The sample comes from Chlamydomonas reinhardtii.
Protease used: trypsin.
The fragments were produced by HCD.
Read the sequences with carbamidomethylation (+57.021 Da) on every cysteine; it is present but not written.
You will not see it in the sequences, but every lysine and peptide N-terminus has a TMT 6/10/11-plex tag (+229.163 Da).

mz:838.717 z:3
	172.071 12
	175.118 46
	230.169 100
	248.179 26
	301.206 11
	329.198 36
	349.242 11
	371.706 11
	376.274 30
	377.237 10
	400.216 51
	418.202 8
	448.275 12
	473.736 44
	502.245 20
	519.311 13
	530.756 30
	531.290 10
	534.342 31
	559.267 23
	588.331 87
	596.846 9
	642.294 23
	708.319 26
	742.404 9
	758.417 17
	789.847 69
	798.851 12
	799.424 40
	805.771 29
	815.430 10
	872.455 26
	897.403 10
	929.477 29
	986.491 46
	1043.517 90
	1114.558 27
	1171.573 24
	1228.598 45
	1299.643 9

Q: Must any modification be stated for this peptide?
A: Yes: phosphorylation on S4 and oxidation on M8.

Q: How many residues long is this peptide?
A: The peptide has 27 residues.

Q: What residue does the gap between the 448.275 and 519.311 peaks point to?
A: Here the gap is 71.036, a match for alanine (A) with its residue mass of 71.037.

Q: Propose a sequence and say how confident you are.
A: FAAS[+79.9663]PGGM[+15.9949]GGGAGGAGGGGGGGLLNER (prob. 99%)

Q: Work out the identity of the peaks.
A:
230.169	whole tag
1043.517	y12
588.331	b4-H3PO4
986.491	y11
175.118	y1
1228.598	y15
799.424	b7-H3PO4
929.477	y10
1114.558	y13
872.455	y9
1171.573	y14
758.417	y7
519.311	b3
448.275	b2
172.071	int. GGG
349.242	a1
377.237	b1
897.403	b7
815.430	y8
531.290	y4
742.404	b6-H3PO4
1299.643	y16
418.202	y3

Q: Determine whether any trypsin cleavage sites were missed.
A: Missed sites: 0.

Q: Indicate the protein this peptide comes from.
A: AAA+ ATPase domain-containing protein (CHLRE_06g265950v5, A0A2K3DN16), residues 2198 to 2224.

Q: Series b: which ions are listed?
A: b1, b2, b3 and b7.